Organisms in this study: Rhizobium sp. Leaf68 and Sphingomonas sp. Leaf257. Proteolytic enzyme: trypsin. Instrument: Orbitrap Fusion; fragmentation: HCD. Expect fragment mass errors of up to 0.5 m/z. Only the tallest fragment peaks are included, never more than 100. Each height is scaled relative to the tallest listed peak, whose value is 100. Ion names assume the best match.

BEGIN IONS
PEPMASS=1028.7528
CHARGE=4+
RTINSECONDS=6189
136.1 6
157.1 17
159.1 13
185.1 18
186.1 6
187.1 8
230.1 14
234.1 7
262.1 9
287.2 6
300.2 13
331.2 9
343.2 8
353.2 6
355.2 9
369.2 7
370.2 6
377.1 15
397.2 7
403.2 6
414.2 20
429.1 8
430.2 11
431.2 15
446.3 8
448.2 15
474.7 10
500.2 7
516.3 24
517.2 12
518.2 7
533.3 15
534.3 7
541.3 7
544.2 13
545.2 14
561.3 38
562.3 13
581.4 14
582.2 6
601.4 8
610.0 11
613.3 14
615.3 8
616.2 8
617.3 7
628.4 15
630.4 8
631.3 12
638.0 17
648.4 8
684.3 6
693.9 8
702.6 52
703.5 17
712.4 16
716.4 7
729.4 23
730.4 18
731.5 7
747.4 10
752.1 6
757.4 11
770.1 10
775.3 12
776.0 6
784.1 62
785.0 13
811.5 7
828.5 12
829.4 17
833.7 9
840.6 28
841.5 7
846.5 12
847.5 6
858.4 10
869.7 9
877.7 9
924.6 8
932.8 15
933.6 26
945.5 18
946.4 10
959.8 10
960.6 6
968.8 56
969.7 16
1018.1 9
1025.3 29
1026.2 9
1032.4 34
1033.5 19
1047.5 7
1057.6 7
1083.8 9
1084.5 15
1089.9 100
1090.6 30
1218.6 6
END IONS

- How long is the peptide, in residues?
  Number of residues: 38.

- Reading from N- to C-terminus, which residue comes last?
  Lysine, K.

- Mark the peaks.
  136.1 is Imm-Y; 157.1 is a2; 159.1 is Imm-W; 185.1 is b2; 300.2 is b3; 355.2 is y3; 397.2 is b4-17; 414.2 is b4; 533.3 is a5; 541.3 is y5; 544.2 is b5-17; 561.3 is b5; 562.3 is b5 iso1; 610.0 is y11^2+; 628.4 is y6; 630.4 is b6-18; 631.3 is b6-17; 648.4 is b6; 747.4 is b7; 757.4 is y7; 828.5 is b8-18; 829.4 is b8-17; 833.7 is b16^2+; 846.5 is b8; 847.5 is b8 iso1; 858.4 is y8; 945.5 is y9; 946.4 is y9 iso1; 1032.4 is y10; 1033.5 is y10 iso1; 1089.9 is y30^3+; 1218.6 is y11

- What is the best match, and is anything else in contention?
    ALDNFSVVPPGTGIC(+57.02)HQVNLEYIGQAIWSSTESGEHAK [99%]